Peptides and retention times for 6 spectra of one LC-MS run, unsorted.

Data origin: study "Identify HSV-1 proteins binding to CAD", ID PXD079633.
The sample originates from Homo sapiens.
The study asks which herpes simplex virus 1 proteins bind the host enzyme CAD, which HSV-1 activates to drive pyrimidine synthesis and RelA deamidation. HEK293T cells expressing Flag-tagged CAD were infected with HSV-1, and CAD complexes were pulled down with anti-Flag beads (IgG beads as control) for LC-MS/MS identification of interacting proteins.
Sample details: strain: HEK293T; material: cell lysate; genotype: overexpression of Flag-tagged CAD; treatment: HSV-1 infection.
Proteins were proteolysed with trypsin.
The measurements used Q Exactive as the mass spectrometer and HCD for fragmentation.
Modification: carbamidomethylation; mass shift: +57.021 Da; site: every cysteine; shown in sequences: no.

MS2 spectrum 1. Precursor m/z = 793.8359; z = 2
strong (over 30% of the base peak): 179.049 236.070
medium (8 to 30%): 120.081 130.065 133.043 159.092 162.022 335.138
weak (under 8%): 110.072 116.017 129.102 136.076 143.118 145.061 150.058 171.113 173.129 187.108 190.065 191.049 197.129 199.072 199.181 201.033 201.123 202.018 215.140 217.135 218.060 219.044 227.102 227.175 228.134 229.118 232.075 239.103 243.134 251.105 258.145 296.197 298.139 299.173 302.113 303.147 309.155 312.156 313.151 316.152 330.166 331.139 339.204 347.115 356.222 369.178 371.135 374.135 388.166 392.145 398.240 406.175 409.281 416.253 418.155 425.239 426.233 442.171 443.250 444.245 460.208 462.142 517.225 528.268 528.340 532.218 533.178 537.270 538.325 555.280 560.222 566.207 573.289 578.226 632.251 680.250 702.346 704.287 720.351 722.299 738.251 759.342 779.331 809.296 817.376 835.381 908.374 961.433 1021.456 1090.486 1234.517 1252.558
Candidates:
1. IGSSVEFDWCAVGC	0.99
Peak identities: y1 = 179.049, y2 = 236.070, y3 = 335.138, y4 = 406.175, y5 = 566.207, b2 = 171.113, b3 = 258.145, b5 = 444.245, b6 = 573.289, b7 = 720.351, b8 = 835.381, b9 = 1021.456, y2-H2O = 218.060, y4-H2O = 388.166, b5-H2O = 426.233, b6-H2O = 555.280, b7-H2O = 702.346, b8-H2O = 817.376, b11-H2O = 1234.517, a2 = 143.118, a5 = 416.253, internal GS = 145.061, internal SV = 187.108, internal VE-CO = 201.123, internal AVG = 228.134, internal VE = 229.118, internal CA = 232.075, internal SVE-H2O = 298.139, internal DW = 302.113, internal SVE = 316.152, internal WC = 347.115, internal EFD-H2O = 374.135, internal EFD = 392.145, internal WCA = 418.155, internal DWC = 462.142, internal WCAV = 517.225, internal DWCA = 533.178, internal EFDW = 578.226, Imm-F = 120.081, Imm-C(cam) = 133.043, Imm-W = 159.092
tR = 44.0 min

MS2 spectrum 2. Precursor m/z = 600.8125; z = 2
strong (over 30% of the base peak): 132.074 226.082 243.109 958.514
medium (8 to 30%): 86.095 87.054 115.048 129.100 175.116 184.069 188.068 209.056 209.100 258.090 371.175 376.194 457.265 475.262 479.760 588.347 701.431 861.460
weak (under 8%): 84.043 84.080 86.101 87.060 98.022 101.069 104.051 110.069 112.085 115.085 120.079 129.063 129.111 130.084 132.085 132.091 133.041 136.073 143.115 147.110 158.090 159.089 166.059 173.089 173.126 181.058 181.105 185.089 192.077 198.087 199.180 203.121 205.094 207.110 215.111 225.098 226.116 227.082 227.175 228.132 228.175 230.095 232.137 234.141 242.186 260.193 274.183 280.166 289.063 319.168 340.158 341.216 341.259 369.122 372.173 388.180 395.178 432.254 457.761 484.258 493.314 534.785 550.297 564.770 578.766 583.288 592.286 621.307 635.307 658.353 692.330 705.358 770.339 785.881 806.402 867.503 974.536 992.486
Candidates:
1. NQPCLLVGSGR	0.99
Peak identities: y1 = 175.116, y2 = 232.137, y4 = 376.194, y5 = 475.262, y6 = 588.347, y7 = 701.431, y8 = 861.460, y9 = 958.514, y9++ = 479.760, b2 = 243.109, b3 = 340.158, y1-NH3 = 158.090, y10-H2O++ = 534.785, b2-H2O = 225.098, b2-NH3 = 226.082, a1 = 87.054, a2 = 215.111, internal LL-CO = 199.180, internal LL = 227.175, internal PC-CO = 230.095, internal PC = 258.090, internal PCL = 371.175, internal PCLL = 484.258, Imm-Q-NH3 = 84.043, Imm-L/I = 86.095
tR = 25.5 min

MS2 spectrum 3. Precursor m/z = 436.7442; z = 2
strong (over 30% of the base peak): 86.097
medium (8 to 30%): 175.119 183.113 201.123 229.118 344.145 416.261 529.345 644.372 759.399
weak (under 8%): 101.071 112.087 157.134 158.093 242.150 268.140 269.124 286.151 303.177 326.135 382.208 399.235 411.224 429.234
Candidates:
1. LDDLLQR	0.99
Peak identities: y1 = 175.119, y2 = 303.177, y3 = 416.261, y4 = 529.345, y5 = 644.372, y6 = 759.399, b2 = 229.118, b3 = 344.145, y1-NH3 = 158.093, y2-NH3 = 286.151, y3-NH3 = 399.235, b3-H2O = 326.135, a2 = 201.123, internal LQ = 242.150, Imm-L/I = 86.097, Imm-Q = 101.071, Imm-R-NH3 = 112.087
tR = 37.5 min

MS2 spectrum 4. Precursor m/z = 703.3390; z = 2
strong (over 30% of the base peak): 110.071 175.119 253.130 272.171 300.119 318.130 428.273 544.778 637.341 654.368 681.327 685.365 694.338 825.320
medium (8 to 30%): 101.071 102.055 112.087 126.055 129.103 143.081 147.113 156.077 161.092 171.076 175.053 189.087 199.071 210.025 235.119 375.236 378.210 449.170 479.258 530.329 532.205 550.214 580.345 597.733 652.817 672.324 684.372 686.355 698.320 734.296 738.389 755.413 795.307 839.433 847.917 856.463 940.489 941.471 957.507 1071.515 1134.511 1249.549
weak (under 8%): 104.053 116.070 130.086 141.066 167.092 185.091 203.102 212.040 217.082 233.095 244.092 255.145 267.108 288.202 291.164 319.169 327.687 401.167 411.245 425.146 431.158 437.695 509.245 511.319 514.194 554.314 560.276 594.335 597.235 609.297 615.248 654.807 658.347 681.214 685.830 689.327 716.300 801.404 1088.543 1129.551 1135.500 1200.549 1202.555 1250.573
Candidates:
1. TSEMTTTPERPR	0.99
Peak identities: y1 = 175.119, y2 = 272.171, y3 = 428.273, y5 = 654.368, y6 = 755.413, y6++ = 378.210, y7 = 856.463, y8 = 957.507, y8++ = 479.258, y9 = 1088.543, y9++ = 544.778, y10++ = 609.297, y11++ = 652.817, b2 = 189.087, b3 = 318.130, b4 = 449.170, b5 = 550.214, b10 = 1134.511, y2-NH3 = 255.145, y3-NH3 = 411.245, y5-NH3 = 637.341, y6-NH3 = 738.389, y7-NH3 = 839.433, y8-NH3 = 940.489, y9-NH3 = 1071.515, b2-H2O = 171.076, b3-H2O = 300.119, b4-H2O = 431.158, b5-H2O = 532.205, b7-H2O = 734.296, a2 = 161.092, precursor-H2O++ = 694.338, internal TT-H2O = 185.091, internal SE-H2O = 199.071, internal TT = 203.102, internal SE = 217.082, internal MT = 233.095, Imm-E = 102.055, Imm-M = 104.053, Imm-R-NH3 = 112.087
tR = 18.8 min

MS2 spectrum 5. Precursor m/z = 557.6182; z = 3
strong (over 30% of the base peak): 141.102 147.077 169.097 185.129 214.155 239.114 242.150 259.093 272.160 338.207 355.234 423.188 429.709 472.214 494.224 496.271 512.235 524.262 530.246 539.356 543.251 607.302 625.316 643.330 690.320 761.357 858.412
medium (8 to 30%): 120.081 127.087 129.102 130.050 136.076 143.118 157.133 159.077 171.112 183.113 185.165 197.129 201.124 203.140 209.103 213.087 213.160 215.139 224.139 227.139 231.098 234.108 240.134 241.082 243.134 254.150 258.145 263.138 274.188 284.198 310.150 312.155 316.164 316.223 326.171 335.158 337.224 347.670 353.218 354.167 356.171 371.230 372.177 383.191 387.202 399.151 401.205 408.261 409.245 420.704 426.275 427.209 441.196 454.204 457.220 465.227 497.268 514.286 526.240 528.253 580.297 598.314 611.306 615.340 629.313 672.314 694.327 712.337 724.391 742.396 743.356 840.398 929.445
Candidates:
1. EELSALVAPAFAHTSQ	0.99
Peak identities: y1 = 147.077, y2 = 234.108, y3 = 335.158, y4 = 472.214, y5 = 543.251, y6 = 690.320, y7 = 761.357, y8 = 858.412, y8++ = 429.709, y9 = 929.445, y9++ = 465.227, b2 = 259.093, b3 = 372.177, b5 = 530.246, b6 = 643.330, b7 = 742.396, y1-NH3 = 130.050, y4-H2O = 454.204, y6-H2O = 672.314, y8-H2O = 840.398, y8-H2O++ = 420.704, y12-NH3++ = 598.314, b2-H2O = 241.082, b3-H2O = 354.167, b4-H2O = 441.196, b5-H2O = 512.235, b6-H2O = 625.316, b7-H2O = 724.391, a2 = 231.098, internal AP-CO = 141.102, internal VA-CO = 143.118, internal AL-CO = 157.133, internal SA = 159.077, internal AP = 169.097, internal VA = 171.112, internal LS-H2O = 183.113, internal AL = 185.129, internal LV-CO = 185.165, internal LS = 201.124, internal AH = 209.103, internal LV = 213.160, internal EL-CO = 215.139, internal HT = 239.114, internal APA = 240.134, internal EL = 243.134, internal LSA-H2O = 254.150, internal LSA = 272.160, internal ALV = 284.198, internal AHT = 310.150, internal PAF = 316.164, internal ALVA = 355.234, internal FAH = 356.171, internal SALV = 371.230, internal APAF = 387.202, internal ELSA = 401.205, internal AFAH = 427.209, internal FAHT = 457.220, internal PAFAH = 524.262, Imm-F = 120.081
tR = 36.3 min

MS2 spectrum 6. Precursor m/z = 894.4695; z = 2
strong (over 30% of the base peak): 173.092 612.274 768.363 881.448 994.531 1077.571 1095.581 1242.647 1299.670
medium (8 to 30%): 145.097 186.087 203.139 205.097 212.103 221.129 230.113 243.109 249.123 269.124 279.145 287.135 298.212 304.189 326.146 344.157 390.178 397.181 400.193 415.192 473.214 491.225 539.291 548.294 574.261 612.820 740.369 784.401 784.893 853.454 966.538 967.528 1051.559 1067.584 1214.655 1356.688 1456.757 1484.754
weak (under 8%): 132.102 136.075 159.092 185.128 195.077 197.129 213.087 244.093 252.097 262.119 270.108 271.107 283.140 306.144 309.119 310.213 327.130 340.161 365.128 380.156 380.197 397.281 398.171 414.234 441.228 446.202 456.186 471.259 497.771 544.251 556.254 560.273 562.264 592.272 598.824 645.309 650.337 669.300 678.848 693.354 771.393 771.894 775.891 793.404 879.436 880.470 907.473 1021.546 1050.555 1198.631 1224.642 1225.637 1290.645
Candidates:
1. NERPDGVLLTFGGQTAL	0.99
Peak identities: y1 = 132.102, y2 = 203.139, y3 = 304.189, y7 = 693.354, b2 = 244.093, b3 = 400.193, b5 = 612.274, b6 = 669.300, b7 = 768.363, b8 = 881.448, b8++ = 441.228, b9 = 994.531, b9++ = 497.771, b10 = 1095.581, b10++ = 548.294, b11 = 1242.647, b12 = 1299.670, b12++ = 650.337, b13 = 1356.688, b13++ = 678.848, b14 = 1484.754, b15++ = 793.404, y2-H2O = 185.128, y4-H2O = 414.234, y5-H2O = 471.259, b10-H2O = 1077.571, b10-H2O++ = 539.291, b11-H2O = 1224.642, b11-H2O++ = 612.820, b15-H2O++ = 784.401, b15-NH3++ = 784.893, a7 = 740.369, a8 = 853.454, a9 = 966.538, a10 = 1067.584, a11 = 1214.655, a14 = 1456.757, internal TA-CO = 145.097, internal TA = 173.092, internal GQ = 186.087, internal FG = 205.097, internal QT-H2O = 212.103, internal PD = 213.087, internal TF-CO = 221.129, internal QT = 230.113, internal GGQ = 243.109, internal TF = 249.123, internal FGG = 262.119, internal GQT-H2O = 269.124, internal PDG = 270.108, internal GQT = 287.135, internal TFG = 306.144, internal GGQT = 344.157, internal FGGQ = 390.178, b11-H2O isotope = 1225.637
tR = 37.9 min